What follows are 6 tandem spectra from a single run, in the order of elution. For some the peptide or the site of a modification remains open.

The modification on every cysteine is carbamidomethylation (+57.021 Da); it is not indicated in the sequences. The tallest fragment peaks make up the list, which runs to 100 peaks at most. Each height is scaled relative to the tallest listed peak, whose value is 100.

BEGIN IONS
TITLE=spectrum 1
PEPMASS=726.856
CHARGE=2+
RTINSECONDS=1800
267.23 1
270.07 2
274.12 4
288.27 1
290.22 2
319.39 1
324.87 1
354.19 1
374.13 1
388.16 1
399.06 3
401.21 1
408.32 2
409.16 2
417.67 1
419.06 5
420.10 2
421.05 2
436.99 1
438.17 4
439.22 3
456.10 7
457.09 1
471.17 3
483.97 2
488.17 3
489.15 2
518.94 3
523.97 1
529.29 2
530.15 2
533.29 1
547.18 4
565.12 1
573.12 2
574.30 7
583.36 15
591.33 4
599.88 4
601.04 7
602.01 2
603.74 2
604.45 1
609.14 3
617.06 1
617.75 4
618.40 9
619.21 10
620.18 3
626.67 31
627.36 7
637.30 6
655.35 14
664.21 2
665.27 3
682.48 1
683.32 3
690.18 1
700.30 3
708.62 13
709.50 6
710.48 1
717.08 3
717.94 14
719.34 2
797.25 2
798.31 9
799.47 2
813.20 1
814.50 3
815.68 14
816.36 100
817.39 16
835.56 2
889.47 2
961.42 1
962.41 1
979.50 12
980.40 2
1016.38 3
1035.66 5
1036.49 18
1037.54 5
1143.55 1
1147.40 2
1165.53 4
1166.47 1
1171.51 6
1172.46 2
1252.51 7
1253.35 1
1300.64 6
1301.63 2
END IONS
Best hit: SLSEGYPTAQHEK(+6.02) (very high, 99%)
Calculated mass: 1451.6988 Da; Bond coverage: 10 of 12; Source protein: Very long-chain specific acyl-CoA dehydrogenase, mitochondrial (Acadvl, P50544); Location: 589-601; Taxon: Mus musculus
Explained peaks: 456.10 b5-H2O; 457.09 b5-H2O isotope; 518.94 y9++; 547.18 y4; 583.36 y10++; 618.40 y5; 619.21 b6-H2O; 620.18 b6-H2O isotope; 626.67 y11++; 637.30 b6; 683.32 y12++; 717.94 p-H2O++; 798.31 y7-H2O; 816.36 y7; 979.50 y8; 980.40 y8 isotope; 1016.38 b10-H2O; 1036.49 y9; 1037.54 y9 isotope; 1165.53 y10; 1166.47 y10 isotope; 1171.51 b11; 1172.46 b11 isotope; 1252.51 y11; 1253.35 y11 isotope; 1300.64 b12; 1301.63 b12 isotope

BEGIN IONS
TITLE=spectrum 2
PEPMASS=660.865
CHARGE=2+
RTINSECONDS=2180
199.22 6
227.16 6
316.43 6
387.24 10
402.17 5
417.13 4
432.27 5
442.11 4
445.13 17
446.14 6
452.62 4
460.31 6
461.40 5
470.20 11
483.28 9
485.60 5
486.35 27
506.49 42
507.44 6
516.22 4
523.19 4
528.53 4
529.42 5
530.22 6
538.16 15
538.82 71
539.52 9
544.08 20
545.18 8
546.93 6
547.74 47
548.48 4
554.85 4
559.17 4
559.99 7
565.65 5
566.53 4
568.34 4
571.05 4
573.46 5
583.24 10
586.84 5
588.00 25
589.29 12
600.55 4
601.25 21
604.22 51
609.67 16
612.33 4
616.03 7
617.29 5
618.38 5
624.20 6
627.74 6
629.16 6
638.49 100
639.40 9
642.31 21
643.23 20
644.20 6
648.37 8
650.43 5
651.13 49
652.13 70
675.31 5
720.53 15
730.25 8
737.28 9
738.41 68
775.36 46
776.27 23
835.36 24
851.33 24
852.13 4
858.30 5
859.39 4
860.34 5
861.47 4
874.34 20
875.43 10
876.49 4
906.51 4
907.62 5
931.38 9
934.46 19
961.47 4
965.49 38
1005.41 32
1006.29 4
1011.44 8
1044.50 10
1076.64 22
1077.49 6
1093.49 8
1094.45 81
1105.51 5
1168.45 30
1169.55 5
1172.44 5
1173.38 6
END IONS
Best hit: IIENLHDVAYK(+6.02) (very high, 99%)
Calculated mass: 1319.7181 Da; Bond coverage: 10 of 10; Source protein: Cytochrome b-c1 complex subunit 2, mitochondrial (Uqcrc2, Q9DB77); Location: 173-183; Taxon: Mus musculus
Explained peaks: 227.16 b2; 387.24 y3; 442.11 a4; 470.20 b4; 483.28 y8++; 486.35 y4; 547.74 y9++; 583.24 b5; 601.25 y5; 604.22 y10++; 652.13 p-H2O++; 738.41 y6; 835.36 b7; 851.33 y7; 934.46 b8; 965.49 y8; 1005.41 b9; 1006.29 b9 isotope; 1094.45 y9; 1168.45 b10; 1169.55 b10 isotope

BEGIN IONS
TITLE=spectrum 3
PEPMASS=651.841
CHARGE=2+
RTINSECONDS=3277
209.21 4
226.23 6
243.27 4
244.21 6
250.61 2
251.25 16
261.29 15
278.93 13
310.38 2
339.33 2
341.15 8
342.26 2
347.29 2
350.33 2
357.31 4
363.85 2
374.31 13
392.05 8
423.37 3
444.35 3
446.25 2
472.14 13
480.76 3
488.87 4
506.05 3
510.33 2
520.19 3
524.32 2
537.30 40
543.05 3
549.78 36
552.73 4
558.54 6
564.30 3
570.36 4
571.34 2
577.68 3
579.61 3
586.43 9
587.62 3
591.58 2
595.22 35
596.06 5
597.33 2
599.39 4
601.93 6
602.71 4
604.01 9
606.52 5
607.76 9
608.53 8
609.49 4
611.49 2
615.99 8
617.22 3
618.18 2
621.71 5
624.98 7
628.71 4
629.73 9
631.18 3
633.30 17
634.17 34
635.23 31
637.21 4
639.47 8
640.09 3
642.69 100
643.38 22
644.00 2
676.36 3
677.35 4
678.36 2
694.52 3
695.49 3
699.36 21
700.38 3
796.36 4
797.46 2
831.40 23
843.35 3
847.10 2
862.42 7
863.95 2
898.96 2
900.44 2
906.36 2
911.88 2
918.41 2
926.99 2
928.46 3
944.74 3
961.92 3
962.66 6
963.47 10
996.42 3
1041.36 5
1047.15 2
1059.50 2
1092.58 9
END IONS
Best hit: IPETYPFNPPK (moderate, 80%)
Explained peaks: 244.21 y2; 341.15 y3; 595.22 y10++; 642.69 p-H2O++; 699.36 y6; 700.38 y6 isotope; 862.42 y7; 963.47 y8; 1059.50 b9; 1092.58 y9

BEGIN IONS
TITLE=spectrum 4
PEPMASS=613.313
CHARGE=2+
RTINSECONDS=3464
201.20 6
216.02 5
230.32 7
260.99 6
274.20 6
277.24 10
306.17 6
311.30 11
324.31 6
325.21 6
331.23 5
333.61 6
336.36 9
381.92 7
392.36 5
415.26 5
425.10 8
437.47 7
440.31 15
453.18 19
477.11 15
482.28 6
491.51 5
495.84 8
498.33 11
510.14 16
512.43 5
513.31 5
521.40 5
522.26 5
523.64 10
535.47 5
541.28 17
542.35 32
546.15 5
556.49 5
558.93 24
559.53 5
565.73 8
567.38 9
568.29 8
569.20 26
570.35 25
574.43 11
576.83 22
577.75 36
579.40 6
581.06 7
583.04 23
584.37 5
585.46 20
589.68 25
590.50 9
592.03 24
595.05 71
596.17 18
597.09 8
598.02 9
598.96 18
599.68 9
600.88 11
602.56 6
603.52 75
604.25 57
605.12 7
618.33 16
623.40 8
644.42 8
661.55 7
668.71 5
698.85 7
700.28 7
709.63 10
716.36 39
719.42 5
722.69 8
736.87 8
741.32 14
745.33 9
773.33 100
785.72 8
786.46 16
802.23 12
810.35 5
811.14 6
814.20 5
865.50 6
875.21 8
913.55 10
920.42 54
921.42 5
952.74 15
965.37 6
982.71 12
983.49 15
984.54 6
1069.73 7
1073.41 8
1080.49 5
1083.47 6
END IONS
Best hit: AAYFGIYDTAK(+6.02) (very high, 99%)
Calculated mass: 1224.6122 Da; Bond coverage: 9 of 10; Source protein: ADP/ATP translocase 2 (Slc25a5, P51881); Location: 189-199; Taxon: Mus musculus
Explained peaks: 306.17 b3; 325.21 y3; 425.10 a4; 440.31 y4; 453.18 b4; 510.14 b5; 542.35 y9++; 577.75 y10++; 603.52 y5; 604.25 p-H2O++; 623.40 b6; 716.36 y6; 773.33 y7; 786.46 b7; 920.42 y8; 921.42 y8 isotope; 1073.41 b10; 1083.47 y9

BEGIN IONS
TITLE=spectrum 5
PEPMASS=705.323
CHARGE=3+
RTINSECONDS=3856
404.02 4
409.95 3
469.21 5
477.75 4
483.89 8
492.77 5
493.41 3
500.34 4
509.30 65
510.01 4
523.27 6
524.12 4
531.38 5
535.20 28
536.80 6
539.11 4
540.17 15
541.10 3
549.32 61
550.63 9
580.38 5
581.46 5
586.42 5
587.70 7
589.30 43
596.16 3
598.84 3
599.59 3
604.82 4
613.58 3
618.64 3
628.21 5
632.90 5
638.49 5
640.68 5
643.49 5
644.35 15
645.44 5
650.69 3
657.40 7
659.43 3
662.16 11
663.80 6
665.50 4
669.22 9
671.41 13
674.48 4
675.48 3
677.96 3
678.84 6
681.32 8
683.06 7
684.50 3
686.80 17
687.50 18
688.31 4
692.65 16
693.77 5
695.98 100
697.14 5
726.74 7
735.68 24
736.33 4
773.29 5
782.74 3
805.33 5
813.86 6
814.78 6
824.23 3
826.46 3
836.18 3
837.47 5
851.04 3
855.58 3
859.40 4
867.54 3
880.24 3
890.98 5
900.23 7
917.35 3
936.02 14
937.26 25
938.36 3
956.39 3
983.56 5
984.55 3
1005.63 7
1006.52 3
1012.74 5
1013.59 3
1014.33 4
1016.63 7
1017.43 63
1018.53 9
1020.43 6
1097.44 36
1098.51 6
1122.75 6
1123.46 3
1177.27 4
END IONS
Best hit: GWGPHCEICPFEGTVAYK(+6.02) (very high, 99%)
Calculated mass: 2112.9493 Da; Bond coverage: 7 of 17; Source protein: Fibrillin-1 (Fbn1, Q61554); Location: 2372-2389; Taxon: Mus musculus
Explained peaks: 509.30 y9++; 535.20 b5; 540.17 b9-H2O++; 549.32 b9++; 589.30 y10++; 644.35 y6; 645.44 y6 isotope; 662.16 b11-H2O++; 671.41 b11++; 735.68 b12++; 773.29 y7; 824.23 b7; 936.02 y16++; 937.26 b8; 938.36 b8 isotope; 1017.43 y9; 1018.53 y9 isotope; 1097.44 b9; 1098.51 b9 isotope

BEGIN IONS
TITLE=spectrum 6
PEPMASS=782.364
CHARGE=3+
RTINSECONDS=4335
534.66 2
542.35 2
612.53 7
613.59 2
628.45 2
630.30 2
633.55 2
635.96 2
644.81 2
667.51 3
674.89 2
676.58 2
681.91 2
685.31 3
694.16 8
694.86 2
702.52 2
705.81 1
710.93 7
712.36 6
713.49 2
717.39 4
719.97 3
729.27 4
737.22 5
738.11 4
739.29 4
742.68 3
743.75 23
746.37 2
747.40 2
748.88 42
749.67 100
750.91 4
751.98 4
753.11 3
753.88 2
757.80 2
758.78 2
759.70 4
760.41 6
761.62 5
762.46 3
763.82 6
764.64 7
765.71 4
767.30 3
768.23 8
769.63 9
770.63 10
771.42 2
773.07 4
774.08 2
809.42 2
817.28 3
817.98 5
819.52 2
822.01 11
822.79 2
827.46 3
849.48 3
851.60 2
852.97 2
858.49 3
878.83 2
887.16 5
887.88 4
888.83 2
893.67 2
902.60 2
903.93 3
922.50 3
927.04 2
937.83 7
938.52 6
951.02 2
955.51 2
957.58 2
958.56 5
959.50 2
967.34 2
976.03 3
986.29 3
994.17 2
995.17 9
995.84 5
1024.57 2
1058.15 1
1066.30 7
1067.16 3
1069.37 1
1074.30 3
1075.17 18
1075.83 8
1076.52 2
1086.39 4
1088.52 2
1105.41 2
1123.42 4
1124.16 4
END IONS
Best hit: VPCNTMFGSQHQMDVAFLEK(+6.02) (very high, 99%)
Calculated mass: 2344.0746 Da; Bond coverage: 8 of 19; Source protein: Pyridoxal-dependent decarboxylase domain-containing protein 1 (Pdxdc1, Q99K01); Location: 204-223; Taxon: Mus musculus
Explained peaks: 542.35 y4; 712.36 y6; 713.49 y6 isotope; 743.75 y19-H2O+++ or y19-NH3+++; 749.67 y19+++; 822.01 y14++; 827.46 y7; 958.56 y8; 959.50 y8 isotope; 995.17 y17++; 1075.17 y18++

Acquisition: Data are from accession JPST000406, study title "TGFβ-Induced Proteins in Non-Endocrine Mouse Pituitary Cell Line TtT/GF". Taxonomy: Mus musculus. Experimental condition: strain: TtT/GF; material: cultured cells; silac mix: vehicle (light) and TGFβ (heavy); fraction: fraction 9. The enzyme used for digestion was trypsin. Measured on LTQ Orbitrap. Low-resolution MS/MS; allow 0.5 m/z on fragment masses.